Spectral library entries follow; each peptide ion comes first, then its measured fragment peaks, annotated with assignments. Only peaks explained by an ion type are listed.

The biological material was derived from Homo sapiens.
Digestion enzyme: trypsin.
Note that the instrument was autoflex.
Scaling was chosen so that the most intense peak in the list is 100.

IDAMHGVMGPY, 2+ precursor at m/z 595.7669
912.404: 100 = b9
724.340: 57 = b7
855.382: 52 = b8
625.274: 49 = b6
279.132: 35 = y2
696.346: 33 = a7
336.154: 27 = y3
568.251: 21 = b5
1077.449: 21 = y10
540.260: 16 = a5
884.413: 14 = a9
962.416: 13 = y9
467.197: 10 = y4
827.391: 7 = a8
891.386: 5 = y8
760.345: 5 = y7
894.394: 5 = b9-18
425.196: 5 = MHGV internal
607.261: 4 = b6-18
397.164: 4 = AMHG internal
496.231: 4 = b10-18(2+)
300.153: 3 = b3
837.375: 3 = b8-18
623.282: 3 = y6
455.169: 3 = DAMH internal
Match confidence: 99%